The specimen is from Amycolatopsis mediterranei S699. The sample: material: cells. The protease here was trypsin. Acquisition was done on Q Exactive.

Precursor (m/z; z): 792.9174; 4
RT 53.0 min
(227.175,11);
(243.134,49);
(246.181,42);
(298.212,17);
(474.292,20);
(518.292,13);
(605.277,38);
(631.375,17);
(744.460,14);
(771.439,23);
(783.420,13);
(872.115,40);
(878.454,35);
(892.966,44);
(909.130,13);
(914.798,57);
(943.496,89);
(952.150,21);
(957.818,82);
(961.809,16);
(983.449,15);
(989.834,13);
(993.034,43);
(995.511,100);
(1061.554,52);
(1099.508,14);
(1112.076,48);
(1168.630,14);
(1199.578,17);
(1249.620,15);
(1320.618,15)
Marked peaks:
m/z 227.175: int(LL)
m/z 243.134: int(LE)
m/z 246.181: y2
m/z 298.212: b3
m/z 474.292: y4
m/z 771.439: y14^2
m/z 892.966: y17^2
m/z 914.798: y25^3
m/z 943.496: y18^2
m/z 957.818: y26^3
m/z 993.034: y19^2
m/z 995.511: y27^3
m/z 1061.554: y20^2
m/z 1112.076: y21^2
m/z 1168.630: y22^2
Sequence: ALLEENYLTHVTGADLTRPAETLADEVVK (high)
Mods: none
Calculated mass: 3167.6350 Da
Mass error: +1.7 ppm
Explained intensity: 69%
Protein: S-adenosyl methyltransferase (RAM_34780, A0A9R0UBV2)
Protein's organism: Amycolatopsis mediterranei